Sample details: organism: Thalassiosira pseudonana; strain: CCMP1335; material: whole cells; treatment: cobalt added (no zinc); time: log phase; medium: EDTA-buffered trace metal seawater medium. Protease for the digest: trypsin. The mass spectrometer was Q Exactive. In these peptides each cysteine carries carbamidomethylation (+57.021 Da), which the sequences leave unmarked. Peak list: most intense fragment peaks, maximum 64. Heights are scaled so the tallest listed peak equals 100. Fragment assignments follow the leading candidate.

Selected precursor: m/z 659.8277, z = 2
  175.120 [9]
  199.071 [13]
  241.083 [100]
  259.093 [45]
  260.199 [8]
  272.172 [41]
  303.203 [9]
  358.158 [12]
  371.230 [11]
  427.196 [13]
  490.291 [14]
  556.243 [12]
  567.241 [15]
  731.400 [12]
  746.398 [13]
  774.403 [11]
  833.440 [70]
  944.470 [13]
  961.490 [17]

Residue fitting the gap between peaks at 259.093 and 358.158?
Observed 99.065, residue mass 99.068, matched to valine (V).

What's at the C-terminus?
K = lysine.

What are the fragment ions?
y2 +IK 260.199
y4 +TE 490.291
y7 +GQA 746.398
y8 +S 833.440
y9 +Q 961.490
b2 +(ac)-SE 259.093
b3 +V 358.158
y3-18 371.230
y9-17 944.470
b2-18 241.083

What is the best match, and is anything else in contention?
{"(ac)-SEVQSGQATEIK": "almost certain"}

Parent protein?
Nitrate/nitrite transporter (NRT1, B8BXN3, Thalassiosira pseudonana), residues 2 to 13.

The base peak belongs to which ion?
Assignment for m/z 241.083: b2-18, i.e. the first 2 residues (SE), charge 1+ after loss of water.

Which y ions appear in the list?
y2, y4, y7, y8 and y9.